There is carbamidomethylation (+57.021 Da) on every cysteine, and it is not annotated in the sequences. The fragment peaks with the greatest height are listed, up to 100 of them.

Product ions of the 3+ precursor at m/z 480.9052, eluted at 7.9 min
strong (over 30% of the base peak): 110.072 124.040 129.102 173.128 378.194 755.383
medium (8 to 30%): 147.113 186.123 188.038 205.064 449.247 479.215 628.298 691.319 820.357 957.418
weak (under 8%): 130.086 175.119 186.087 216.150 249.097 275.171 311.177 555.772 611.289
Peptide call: GKNALHEANCAGAK
Certainty: fairly high, 90%
Precursor error: -0.1 ppm
Explained intensity: 51%
Bonds covered: 6 of 13
From protein: Glutamate decarboxylase (A0A7M7G2G6)
Explained peaks: 110.072 [immonium H]; 129.102 [y1-H2O]; 130.086 [y1-NH3]; 147.113 [y1]; 186.123 [b2]; 275.171 [y3]; 311.177 [b6^2]; 479.215 [y9^2]; 628.298 [y12^2]; 691.319 [y7]; 820.357 [y8]; 957.418 [y9]

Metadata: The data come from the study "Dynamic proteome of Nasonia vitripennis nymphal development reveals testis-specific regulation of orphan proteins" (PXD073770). This sample is of Nasonia vitripennis origin. Proteins were proteolysed with trypsin. Tandem mass spectra were obtained on Q Exactive HF.